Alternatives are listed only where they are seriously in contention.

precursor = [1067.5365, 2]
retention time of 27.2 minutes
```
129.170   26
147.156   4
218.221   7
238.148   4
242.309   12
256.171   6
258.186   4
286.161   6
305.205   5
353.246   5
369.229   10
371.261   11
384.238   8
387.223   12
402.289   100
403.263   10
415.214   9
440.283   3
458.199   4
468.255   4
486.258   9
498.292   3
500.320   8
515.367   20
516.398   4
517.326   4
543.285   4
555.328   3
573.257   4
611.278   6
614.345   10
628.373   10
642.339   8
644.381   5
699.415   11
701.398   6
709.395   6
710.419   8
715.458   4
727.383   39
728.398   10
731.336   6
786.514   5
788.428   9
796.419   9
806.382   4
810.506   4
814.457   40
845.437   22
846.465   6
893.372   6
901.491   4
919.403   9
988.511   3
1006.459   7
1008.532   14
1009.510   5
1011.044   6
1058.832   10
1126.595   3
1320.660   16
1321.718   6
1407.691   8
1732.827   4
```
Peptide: IKEEQVSPSQYGGSELPSAK 90%
Monoisotopic mass: 2133.0590 Da; Precursor mass error: -0.2 ppm; Measured neutral mass: 2133.058 Da
Assignments:
* 498.29 = y5-NH3
* 644.38 = y6
* 709.40 = b6-H2O
* 788.43 = y8
* 796.42 = b7-H2O
* 845.44 = y9
* 1008.53 = y10
* 1126.60 = b10
* 1320.66 = y13
* 1407.69 = y14
* 1732.83 = b16

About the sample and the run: The sample: run type: standard. The fragments were produced by HCD. Origin: chemical peptide synthesis.